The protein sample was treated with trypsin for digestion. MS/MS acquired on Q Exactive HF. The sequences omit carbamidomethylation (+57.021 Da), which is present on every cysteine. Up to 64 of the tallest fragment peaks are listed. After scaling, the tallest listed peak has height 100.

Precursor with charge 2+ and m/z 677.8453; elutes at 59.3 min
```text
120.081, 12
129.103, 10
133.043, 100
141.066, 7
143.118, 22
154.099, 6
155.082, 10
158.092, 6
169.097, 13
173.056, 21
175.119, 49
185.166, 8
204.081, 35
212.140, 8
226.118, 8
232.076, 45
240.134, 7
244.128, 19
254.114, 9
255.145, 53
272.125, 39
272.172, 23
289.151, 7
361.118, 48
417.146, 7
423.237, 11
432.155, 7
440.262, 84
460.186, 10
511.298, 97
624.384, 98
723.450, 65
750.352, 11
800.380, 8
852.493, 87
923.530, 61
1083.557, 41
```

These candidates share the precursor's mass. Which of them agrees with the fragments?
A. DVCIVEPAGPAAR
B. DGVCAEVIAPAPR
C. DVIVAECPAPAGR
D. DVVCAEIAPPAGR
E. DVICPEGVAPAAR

B; DGVCAEVIAPAPR. b and y ions matched: 1 for A, 12 for B, 1 for C, 1 for D and 1 for E.

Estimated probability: 99%
Annotated peaks: C(cam) immonium (133.043), y1-NH3 (158.092), AP internal (169.097), b2 (173.056), y1 (175.119), CA-CO internal (204.081), CA internal (232.076), APA internal (240.134), a3 (244.128), b3-H2O (254.114), y2-NH3 (255.145), b3 (272.125), y2 (272.172), CAE internal (361.118), y4-NH3 (423.237), b4 (432.155), y4 (440.262), VCAE internal (460.186), y5 (511.298), y6 (624.384), y7 (723.450), y8 (852.493), y9 (923.530), y10 (1083.557)